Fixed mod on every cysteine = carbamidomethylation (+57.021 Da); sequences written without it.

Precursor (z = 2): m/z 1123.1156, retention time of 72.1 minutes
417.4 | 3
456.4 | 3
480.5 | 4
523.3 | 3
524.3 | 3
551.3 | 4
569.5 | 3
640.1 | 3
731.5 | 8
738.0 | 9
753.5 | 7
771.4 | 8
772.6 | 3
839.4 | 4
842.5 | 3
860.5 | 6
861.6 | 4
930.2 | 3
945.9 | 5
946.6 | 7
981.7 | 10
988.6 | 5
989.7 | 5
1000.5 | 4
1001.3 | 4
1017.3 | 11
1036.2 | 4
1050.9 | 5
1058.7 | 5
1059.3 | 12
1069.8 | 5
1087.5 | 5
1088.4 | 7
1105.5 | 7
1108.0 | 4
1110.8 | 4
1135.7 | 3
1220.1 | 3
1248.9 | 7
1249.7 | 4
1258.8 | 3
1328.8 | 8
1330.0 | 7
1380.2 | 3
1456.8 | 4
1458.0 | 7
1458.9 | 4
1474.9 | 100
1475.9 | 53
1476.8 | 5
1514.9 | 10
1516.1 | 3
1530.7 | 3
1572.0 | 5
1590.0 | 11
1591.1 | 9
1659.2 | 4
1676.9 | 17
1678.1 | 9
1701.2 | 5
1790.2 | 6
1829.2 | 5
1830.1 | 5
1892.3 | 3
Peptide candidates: {"IVAATLSDPELFKEWKGNVK": 0.99}
Modified residues: none
Formula: C104H165N25O30
Intensity explained: 68%
Bonds covered: 12 of 19
Peak identities:
417.4 | 3 [y4]
456.4 | 3 [b5]
480.5 | 4 [unknown]
523.3 | 3 [unknown]
524.3 | 3 [unknown]
551.3 | 4 [unknown]
569.5 | 3 [b6]
640.1 | 3 [unknown]
731.5 | 8 [y6]
738.0 | 9 [y12^2]
753.5 | 7 [b8-H2O]
771.4 | 8 [b8]
772.6 | 3 [b8 M+1]
839.4 | 4 [unknown]
842.5 | 3 [y7-H2O]
860.5 | 6 [y7]
861.6 | 4 [unknown]
930.2 | 3 [unknown]
945.9 | 5 [unknown]
946.6 | 7 [unknown]
981.7 | 10 [y17^2]
988.6 | 5 [y8]
989.7 | 5 [unknown]
1000.5 | 4 [unknown]
1001.3 | 4 [unknown]
1017.3 | 11 [y18^2]
1036.2 | 4 [unknown]
1050.9 | 5 [unknown]
1058.7 | 5 [unknown]
1059.3 | 12 [unknown]
1069.8 | 5 [unknown]
1087.5 | 5 [unknown]
1088.4 | 7 [unknown]
1105.5 | 7 [unknown]
1108.0 | 4 [unknown]
1110.8 | 4 [b11]
1135.7 | 3 [y9]
1220.1 | 3 [unknown]
1248.9 | 7 [y10]
1249.7 | 4 [y10 M+1]
1258.8 | 3 [unknown]
1328.8 | 8 [unknown]
1330.0 | 7 [unknown]
1380.2 | 3 [unknown]
1456.8 | 4 [y12-H2O]
1458.0 | 7 [y12-NH3]
1458.9 | 4 [y12-NH3 M+1]
1474.9 | 100 [y12]
1475.9 | 53 [y12 M+1]
1476.8 | 5 [unknown]
1514.9 | 10 [b14]
1516.1 | 3 [b14 M+1]
1530.7 | 3 [unknown]
1572.0 | 5 [y13-H2O]
1590.0 | 11 [y13]
1591.1 | 9 [y13 M+1]
1659.2 | 4 [unknown]
1676.9 | 17 [y14]
1678.1 | 9 [unknown]
1701.2 | 5 [unknown]
1790.2 | 6 [y15]
1829.2 | 5 [b16]
1830.1 | 5 [b16 M+1]
1892.3 | 3 [unknown]

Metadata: Proteins were subjected to digestion with trypsin. Fragment m/z values are accurate only to about 0.5.